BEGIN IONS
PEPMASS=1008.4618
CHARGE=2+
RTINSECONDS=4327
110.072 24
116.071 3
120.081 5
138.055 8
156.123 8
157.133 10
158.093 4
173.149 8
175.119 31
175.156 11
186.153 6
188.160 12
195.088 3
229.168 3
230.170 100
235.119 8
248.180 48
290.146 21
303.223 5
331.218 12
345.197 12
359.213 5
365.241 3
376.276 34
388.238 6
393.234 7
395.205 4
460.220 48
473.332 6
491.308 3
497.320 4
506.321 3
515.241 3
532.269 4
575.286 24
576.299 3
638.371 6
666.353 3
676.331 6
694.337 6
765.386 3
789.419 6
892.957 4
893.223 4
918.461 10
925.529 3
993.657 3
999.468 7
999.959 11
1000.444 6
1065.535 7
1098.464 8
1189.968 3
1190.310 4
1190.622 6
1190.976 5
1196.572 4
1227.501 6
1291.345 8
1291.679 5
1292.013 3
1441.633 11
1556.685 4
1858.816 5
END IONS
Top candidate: [TMT6plex]-TEDTIEFMC[Carbamidomethyl]QHGYR
Certainty: firm, 99%
Mods: a TMT 6/10/11-plex tag on the N-terminus and carbamidomethylation on C9; Error: +0.5 ppm; Share of listed intensity explained: 44%; Bonds covered: 10 of 13; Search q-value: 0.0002; Source protein: Complement factor H (CFH, Q28085); Observed mass: 2014.909 Da; Order taken from the database: E2-D3, C9-Q10, G12-Y13
What each peak is:
tag ion	230.170
y1	175.119
imm. H	110.072
b3	575.286
b1	331.218
y11	1441.633
precursor-NH3^2+	999.959
b6	918.461
y8	1098.464
precursor-H2O^2+	999.468
b7	1065.535
b4	676.331
y9	1227.501
b5	789.419
a1	303.223
imm. F	120.081
y1-NH3	158.093
y4	532.269
y3	395.205
b8	1196.572
y4-NH3	515.241

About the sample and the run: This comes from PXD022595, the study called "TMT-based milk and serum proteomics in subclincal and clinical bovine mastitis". Sample source (organism): Bos taurus. Recorded for this sample: material: serum. Digestion protease: trypsin. Acquisition instrument: Q Exactive.